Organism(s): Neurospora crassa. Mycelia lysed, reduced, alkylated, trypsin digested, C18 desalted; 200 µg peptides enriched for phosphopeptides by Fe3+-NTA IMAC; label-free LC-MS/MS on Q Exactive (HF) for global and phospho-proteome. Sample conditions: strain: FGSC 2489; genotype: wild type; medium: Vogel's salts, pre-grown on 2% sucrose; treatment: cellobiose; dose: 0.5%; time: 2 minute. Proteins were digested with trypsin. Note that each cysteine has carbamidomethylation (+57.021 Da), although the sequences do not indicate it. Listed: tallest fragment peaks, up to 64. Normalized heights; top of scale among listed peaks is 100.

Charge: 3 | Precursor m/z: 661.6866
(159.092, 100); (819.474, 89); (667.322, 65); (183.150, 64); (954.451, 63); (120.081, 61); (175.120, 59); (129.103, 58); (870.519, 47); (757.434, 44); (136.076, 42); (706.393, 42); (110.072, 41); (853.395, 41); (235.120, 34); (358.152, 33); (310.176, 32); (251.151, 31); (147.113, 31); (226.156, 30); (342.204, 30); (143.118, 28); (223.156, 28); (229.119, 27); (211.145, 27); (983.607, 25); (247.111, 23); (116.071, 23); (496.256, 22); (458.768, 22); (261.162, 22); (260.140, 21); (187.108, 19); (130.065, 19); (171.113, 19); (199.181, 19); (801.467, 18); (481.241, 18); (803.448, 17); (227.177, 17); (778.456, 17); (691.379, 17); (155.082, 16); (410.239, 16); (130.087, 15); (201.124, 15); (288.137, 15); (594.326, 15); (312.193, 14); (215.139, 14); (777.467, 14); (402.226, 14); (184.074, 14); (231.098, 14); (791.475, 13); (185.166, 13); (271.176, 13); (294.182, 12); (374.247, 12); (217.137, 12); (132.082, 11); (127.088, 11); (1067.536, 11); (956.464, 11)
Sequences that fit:
  KPHITELPITWGNWYK (confidence 0.99)
Theoretical neutral mass: 1982.0414 Da
Mass error: -1.7 ppm
Intensity explained: 47%
Cleavages seen: 10 of 15
Source protein: Acyl-CoA desaturase (NCU05259, Q7S8C6)
Location: 37-52
Ion assignments:
Imm-W	159.092
b7	819.474
y5	667.322
y7	954.451
y1-H2O	129.103
Imm-Y	136.076
b6	706.393
Imm-H	110.072
y6	853.395
internal WGN	358.152
y2	310.176
y1	147.113
b2	226.156
y3	496.256
b8 2+	458.768
b7-H2O	801.467
internal HITE	481.241
internal PHITEL	691.379
b7 2+	410.239
y1-NH3	130.087
internal PIT	312.193
a7	791.475
internal PIT-H2O	294.182
y8	1067.536